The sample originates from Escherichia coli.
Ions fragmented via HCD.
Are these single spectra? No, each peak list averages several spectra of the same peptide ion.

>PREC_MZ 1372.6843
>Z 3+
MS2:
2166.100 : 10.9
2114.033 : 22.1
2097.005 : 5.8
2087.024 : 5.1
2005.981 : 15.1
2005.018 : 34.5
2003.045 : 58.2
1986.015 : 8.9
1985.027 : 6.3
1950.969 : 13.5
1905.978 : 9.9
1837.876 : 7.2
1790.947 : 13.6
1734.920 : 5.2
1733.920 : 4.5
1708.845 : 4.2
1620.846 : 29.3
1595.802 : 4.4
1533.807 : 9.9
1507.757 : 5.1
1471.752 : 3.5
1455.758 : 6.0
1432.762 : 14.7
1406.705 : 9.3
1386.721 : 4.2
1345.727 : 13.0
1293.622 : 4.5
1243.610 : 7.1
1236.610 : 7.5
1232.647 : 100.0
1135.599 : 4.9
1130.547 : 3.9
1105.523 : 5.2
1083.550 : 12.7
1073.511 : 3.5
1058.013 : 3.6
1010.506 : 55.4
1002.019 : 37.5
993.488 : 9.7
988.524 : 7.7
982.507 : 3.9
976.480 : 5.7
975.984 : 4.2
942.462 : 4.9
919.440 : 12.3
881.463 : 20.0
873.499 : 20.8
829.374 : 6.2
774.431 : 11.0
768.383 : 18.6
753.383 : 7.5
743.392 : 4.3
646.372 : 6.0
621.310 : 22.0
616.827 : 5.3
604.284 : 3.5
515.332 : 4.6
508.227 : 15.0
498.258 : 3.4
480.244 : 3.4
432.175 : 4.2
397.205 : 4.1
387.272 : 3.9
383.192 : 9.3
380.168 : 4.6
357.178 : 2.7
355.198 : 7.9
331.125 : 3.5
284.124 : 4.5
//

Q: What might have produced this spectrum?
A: NQHQIFLEPEGLTSNEIYPN(deam)GISTSLPFDVQMQIVR [99%]

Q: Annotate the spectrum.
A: 284.124 is int. PEG, 331.125 is int. SNE, 357.178 is int. NEI, 380.168 is b3, 383.192 is int. PN(deam)GI, 387.272 is y3, 397.205 is int. PEGL, 432.175 is int. TSNE, 498.258 is int. PEGLT, 508.227 is b4, 515.332 is y4, 604.284 is b5-NH3, 616.827 is y10 2+, 621.310 is b5, 646.372 is y5, 768.383 is b6, 774.431 is y6, 873.499 is y7, 881.463 is b7, 919.440 is b16 2+, 975.984 is b17 2+, 976.480 is b17 2+ isotope, 982.507 is a8, 988.524 is y8, 993.488 is b8-NH3, 1002.019 is y18 2+, 1010.506 is b8, 1083.550 is y19 2+, 1135.599 is y9, 1232.647 is y10, 1236.610 is b10, 1293.622 is b11, 1345.727 is y11, 1406.705 is b12, 1432.762 is y12, 1507.757 is b13, 1533.807 is y13, 1620.846 is y14, 1708.845 is b15, 1733.920 is y15, 1734.920 is y15 isotope, 1790.947 is y16, 1837.876 is b16, 1905.978 is y17, 1950.969 is b17, 1985.027 is y18-H2O, 1986.015 is y18-NH3, 2003.045 is y18, 2097.005 is b18-NH3, 2114.033 is b18, 2166.100 is y19

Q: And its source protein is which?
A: tRNA uridine 5-carboxymethylaminomethyl modification enzyme MnmG (mnmG, P0A6U3), residues 291 to 326.

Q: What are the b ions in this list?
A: b3, b4, b5, b6, b7, b8, b10, b11, b12, b13, b15, b16, b17 and b18.

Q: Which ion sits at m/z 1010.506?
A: m/z 1010.506 is assigned as b8, that is, the first 8 residues (NQHQIFLE), charge 1+.

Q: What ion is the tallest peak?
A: The annotation at m/z 1232.647 is y10, which stands for the last 10 residues (PFDVQMQIVR), charge 1+.